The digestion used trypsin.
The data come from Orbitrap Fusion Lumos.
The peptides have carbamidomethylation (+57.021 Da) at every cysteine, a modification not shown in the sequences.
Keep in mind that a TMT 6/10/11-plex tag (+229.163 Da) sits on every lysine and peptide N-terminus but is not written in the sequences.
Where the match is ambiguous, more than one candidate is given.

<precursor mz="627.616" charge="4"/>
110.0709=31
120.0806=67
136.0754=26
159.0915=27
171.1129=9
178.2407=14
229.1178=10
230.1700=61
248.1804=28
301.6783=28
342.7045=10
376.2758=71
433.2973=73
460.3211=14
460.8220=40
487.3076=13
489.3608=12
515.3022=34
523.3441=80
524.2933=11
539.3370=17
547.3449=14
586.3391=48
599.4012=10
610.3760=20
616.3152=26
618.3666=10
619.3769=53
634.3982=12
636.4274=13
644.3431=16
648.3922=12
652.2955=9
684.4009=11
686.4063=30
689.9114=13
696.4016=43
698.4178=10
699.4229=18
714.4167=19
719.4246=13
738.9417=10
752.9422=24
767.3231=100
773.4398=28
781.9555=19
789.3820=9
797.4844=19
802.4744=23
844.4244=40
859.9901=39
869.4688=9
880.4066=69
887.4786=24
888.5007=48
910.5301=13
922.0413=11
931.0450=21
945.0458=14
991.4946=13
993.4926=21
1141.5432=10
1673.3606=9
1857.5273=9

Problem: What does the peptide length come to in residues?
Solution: Its length is 17 residues.

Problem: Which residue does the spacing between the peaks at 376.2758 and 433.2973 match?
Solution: Spacing 57.0215 -> glycine (G), residue mass 57.0215.

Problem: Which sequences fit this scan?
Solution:
  GFLTAEEKGLVN(deam)GLWGK	good

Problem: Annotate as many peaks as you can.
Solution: 376.2758 -> y1, 433.2973 -> y2, 619.3769 -> y3, 547.3449 -> b3, 648.3922 -> b4, 719.4246 -> b5, 696.4016 -> b9++, 752.9422 -> b10++, 802.4744 -> b11++, 859.9901 -> b12++, 888.5007 -> b13++, 945.0458 -> b14++, 301.6783 -> y3-NH3++, 887.4786 -> y6-NH3, 120.0806 -> immonium F, 159.0915 -> immonium W, 230.1700 -> tag ion

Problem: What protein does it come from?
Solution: Hemoglobin subunit beta-A/B (HBB, P07412), residues 1 to 17.

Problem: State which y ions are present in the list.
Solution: y1, y2 and y3.